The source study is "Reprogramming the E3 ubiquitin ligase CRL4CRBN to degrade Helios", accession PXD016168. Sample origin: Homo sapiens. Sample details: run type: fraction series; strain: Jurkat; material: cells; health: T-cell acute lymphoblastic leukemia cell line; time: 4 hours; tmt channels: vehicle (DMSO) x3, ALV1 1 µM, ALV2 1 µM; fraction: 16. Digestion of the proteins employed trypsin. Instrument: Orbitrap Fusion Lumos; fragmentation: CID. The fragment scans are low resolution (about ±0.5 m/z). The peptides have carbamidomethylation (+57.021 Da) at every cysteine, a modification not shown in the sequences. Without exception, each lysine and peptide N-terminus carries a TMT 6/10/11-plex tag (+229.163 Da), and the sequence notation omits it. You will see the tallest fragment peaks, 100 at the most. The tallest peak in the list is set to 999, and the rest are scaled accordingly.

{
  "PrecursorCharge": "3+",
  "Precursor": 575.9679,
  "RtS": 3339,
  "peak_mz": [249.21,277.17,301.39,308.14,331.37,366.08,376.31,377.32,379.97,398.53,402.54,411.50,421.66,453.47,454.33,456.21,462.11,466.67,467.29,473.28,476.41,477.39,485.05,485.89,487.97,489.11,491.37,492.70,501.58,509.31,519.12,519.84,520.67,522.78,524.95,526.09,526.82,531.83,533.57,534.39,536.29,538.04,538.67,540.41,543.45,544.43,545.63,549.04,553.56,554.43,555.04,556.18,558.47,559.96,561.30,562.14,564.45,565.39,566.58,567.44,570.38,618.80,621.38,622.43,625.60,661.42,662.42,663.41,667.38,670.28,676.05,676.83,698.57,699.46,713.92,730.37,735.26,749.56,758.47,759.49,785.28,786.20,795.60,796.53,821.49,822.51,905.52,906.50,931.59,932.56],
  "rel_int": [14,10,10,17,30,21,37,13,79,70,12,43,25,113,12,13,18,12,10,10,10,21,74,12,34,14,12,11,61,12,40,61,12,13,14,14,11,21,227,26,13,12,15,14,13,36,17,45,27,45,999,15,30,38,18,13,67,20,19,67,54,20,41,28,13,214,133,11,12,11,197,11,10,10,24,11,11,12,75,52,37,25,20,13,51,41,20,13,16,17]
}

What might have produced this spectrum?
FMIHM[Oxidation]CPSTK
Confidence: 99%

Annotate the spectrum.
376.31 y1; 411.50 y5²⁺; 453.47 b5²⁺; 477.39 y2; 533.57 b6²⁺; 564.45 y3; 565.39 y3 isotope; 621.38 b3; 661.42 y4; 676.05 b9²⁺; 758.47 b4; 821.49 y5

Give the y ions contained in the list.
y1, y2, y3, y4 and y5.

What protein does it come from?
DNA ligase 4 (LIG4, P49917), residues 742 to 751.

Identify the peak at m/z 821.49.
That's y5 at m/z 821.49, in other words the last 5 residues (CPSTK), charge 1+.

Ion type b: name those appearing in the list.
b3, b4, b5, b6 and b9.